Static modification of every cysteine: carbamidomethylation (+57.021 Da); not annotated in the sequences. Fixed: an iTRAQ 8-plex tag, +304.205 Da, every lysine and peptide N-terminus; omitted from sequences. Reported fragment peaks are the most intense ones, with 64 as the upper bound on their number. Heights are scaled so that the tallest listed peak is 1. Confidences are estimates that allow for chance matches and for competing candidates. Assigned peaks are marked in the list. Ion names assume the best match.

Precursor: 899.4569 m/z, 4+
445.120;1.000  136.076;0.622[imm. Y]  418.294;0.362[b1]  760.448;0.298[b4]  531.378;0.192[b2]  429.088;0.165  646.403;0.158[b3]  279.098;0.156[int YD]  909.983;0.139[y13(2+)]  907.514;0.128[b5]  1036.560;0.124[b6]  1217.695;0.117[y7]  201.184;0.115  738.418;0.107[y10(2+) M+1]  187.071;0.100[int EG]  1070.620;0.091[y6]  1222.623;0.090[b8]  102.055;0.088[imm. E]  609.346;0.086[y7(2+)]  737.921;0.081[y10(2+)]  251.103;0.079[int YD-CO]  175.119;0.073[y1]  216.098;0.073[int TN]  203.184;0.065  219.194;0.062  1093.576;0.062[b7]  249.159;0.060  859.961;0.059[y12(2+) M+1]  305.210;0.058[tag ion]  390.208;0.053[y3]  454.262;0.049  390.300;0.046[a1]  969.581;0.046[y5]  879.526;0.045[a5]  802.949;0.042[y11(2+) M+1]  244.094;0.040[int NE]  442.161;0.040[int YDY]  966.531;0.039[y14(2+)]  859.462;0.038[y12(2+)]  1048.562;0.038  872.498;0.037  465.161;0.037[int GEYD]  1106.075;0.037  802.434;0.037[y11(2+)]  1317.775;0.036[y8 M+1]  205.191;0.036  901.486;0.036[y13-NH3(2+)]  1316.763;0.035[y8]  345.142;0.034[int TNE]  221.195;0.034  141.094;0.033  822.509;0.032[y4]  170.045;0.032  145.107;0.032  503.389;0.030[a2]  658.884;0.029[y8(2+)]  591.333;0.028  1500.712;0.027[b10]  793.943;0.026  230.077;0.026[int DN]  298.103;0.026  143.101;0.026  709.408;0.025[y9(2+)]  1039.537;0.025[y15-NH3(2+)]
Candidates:
* LIDNFEGEYDYITNEGTVFTFKTNR [high]
Elemental formula: C149[13C]14H244N38[15N]2O51; Precursor mass error: -4.3 ppm; Explained intensity: 69%; Bond coverage: 22 of 24; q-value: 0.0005; From protein: Prolyl endopeptidase (Prep, O70196); Position in protein: 282-306; Observed mass: 3593.798 Da; Residues whose order the peaks leave open: Y9-D10, T23-N24

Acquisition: The sample was sourced from Rattus rattus. Experimental condition: material: INS-1E insulinoma cells; strain: INS-1E. The enzyme used for digestion was trypsin. Instrument used: LTQ Orbitrap Velos. Fragmentation used: HCD.